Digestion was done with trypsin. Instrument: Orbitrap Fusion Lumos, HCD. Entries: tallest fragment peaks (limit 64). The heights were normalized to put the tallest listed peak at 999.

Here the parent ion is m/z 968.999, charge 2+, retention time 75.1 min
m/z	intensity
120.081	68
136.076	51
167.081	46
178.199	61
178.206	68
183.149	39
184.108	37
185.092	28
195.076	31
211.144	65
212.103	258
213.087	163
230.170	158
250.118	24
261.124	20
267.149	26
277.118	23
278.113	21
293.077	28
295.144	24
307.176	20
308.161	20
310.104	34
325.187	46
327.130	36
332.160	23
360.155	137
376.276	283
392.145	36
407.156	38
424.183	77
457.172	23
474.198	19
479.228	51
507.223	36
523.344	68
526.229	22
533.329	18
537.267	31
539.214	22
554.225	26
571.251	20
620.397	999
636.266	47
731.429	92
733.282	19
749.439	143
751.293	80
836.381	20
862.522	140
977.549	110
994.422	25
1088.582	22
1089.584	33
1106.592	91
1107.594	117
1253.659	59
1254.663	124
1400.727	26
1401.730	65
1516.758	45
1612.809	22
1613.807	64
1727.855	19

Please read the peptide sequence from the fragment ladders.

A neutral mass of 1935.983 Da follows from the precursor at m/z 968.999 with charge 2+.

The y series is read from the C-terminus and starts from water plus a proton (19.018):
y1 376.276: +357.258 = K(+229.16)
y2 523.344: +147.068 = F
y3 620.397: +97.053 = P
y4 749.439: +129.042 = E
y5 862.522: +113.083 = L/I
y6 977.549: +115.027 = D
y7 1106.592: +129.043 = E
y8 1253.659: +147.067 = F
y9 1400.727: +147.068 = F
y11 1612.809: +212.082 = a gap that fits D + P (order open)
Remainder from the last y ion to MH+: 324.18 = unidentified residues

b ladder, starting at 1.007 for a proton, read from the N-terminus:
b2 211.144: +210.137 = a gap that fits L/I + P (order open)
b3 325.187: +114.043 = N
b5 537.267: +212.080 = a gap that fits D + P (order open)

Partial sequence: [210.137 Da]N[212.080 Da]FFEDLEPFK(tmt). L = Leu or Ile.

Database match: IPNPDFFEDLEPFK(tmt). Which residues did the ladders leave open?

IP accounts for the 210.137 gap (calc. 210.137).
PD accounts for the 212.080 gap (calc. 212.080).
Whole peptide: calculated 1935.982 Da, measured 1935.983.

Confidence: 99%
Fragment assignments:
- 620.397: y_3+
- 376.276: y_1+
- 212.103: int. PN
- 213.087: int. PD
- 230.170: tag ion
- 749.439: y_4+
- 862.522: y_5+
- 360.155: int. PDF
- 1107.594: y_7+ isotope
- 977.549: y_6+
- 731.429: y_4-H2O+
- 1106.592: y_7+
- 751.293: int. PDFFED
- 424.183: int. FFE
- 120.081: imm(F)
- 523.344: y_2+
- 211.144: b_2+
- 1253.659: y_8+
- 636.266: int. PDFFE
- 325.187: b_3+
- 183.149: a_2+
- 184.108: int. PN-CO
- 507.223: int. PDFF
- 392.145: int. FED
- 327.130: int. NPD
- 537.267: b_5+
- 185.092: int. PD-CO
- 267.149: int. FF-CO
- 1400.727: y_9+
- 295.144: int. FF
- 277.118: int. FE
- 1088.582: y_7-H2O+
- 1612.809: y_11+
- 539.214: int. DFFE
- 308.161: b_3-NH3+
- 571.251: int. PNPDF
- 307.176: b_3-H2O+
- 474.198: int. NPDF